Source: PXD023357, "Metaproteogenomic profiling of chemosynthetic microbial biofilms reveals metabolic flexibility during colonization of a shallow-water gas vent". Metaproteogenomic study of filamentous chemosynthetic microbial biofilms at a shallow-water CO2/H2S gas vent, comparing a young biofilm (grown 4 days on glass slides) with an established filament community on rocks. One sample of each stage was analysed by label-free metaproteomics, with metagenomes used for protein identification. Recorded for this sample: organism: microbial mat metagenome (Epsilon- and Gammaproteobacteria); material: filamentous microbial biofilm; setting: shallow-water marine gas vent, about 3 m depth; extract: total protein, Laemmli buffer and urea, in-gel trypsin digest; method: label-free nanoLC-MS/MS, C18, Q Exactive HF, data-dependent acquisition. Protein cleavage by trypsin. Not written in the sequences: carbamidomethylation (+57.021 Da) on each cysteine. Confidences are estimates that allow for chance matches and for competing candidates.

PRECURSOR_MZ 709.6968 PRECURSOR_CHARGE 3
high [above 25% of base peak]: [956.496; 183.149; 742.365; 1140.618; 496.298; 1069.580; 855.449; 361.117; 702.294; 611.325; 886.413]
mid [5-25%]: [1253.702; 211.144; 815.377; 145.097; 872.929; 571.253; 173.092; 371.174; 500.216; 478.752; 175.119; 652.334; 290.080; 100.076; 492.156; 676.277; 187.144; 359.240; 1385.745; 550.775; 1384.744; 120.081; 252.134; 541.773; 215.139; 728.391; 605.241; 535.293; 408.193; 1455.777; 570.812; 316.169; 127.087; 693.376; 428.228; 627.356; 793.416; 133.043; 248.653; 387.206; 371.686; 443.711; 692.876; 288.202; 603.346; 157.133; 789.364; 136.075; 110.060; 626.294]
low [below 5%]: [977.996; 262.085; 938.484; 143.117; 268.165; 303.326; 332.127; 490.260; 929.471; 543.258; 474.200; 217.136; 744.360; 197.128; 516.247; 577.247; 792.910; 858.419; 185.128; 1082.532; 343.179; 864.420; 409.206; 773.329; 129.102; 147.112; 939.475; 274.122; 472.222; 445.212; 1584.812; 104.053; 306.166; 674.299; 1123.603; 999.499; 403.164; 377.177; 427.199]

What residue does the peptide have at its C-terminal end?
Arginine, symbol R.

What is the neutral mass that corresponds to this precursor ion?
2126.069 Da, obtained as 3 × (m/z − 1.00728).

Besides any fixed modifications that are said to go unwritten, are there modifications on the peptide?
Nope.

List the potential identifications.
ATPICEAMLAITLMDHALR
Conf.: almost certain, 99%
Other contenders: n/a

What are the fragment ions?
m/z 104.053: Imm-M
m/z 133.043: Imm-C(cam)
m/z 145.097: a2
m/z 157.133: internal LA-CO
m/z 173.092: b2
m/z 175.119: y1
m/z 183.149: internal PI-CO
m/z 185.128: internal LA
m/z 187.144: internal IT-CO
m/z 197.128: internal IT-H2O
m/z 211.144: internal PI
m/z 215.139: internal IT
m/z 248.653: y4++
m/z 252.134: b3-H2O
m/z 262.085: internal CE-CO
m/z 274.122: internal IC
m/z 288.202: y2
m/z 290.080: internal CE
m/z 306.166: y5++
m/z 316.169: internal AML
m/z 332.127: internal EAM
m/z 359.240: y3
m/z 361.117: internal CEA
m/z 371.174: internal PIC
m/z 371.686: y6++
m/z 387.206: internal AMLA
m/z 403.164: internal ICE
m/z 428.228: y7++
m/z 445.212: internal EAML
m/z 472.222: internal TPIC
m/z 474.200: internal ICEA
m/z 478.752: y8++
m/z 492.156: internal CEAM
m/z 496.298: y4
m/z 500.216: internal PICE
m/z 535.293: y9++
m/z 543.258: b5
m/z 570.812: y10++
m/z 571.253: internal PICEA
m/z 611.325: y5
m/z 627.356: y11++
m/z 652.334: y17+++
m/z 692.876: y12++
m/z 693.376: y12++ isotope
m/z 702.294: internal PICEAM
m/z 728.391: y13++
m/z 742.365: y6
m/z 792.910: y14++
m/z 793.416: y14++ isotope
m/z 855.449: y7
m/z 864.420: y15-NH3++
m/z 872.929: y15++
m/z 929.471: y16++
m/z 938.484: y8-H2O
m/z 939.475: y8-NH3
m/z 956.496: y8
m/z 977.996: y17++
m/z 1069.580: y9
m/z 1140.618: y10
m/z 1253.702: y11
m/z 1384.744: y12
m/z 1385.745: y12 isotope
m/z 1455.777: y13
m/z 1584.812: y14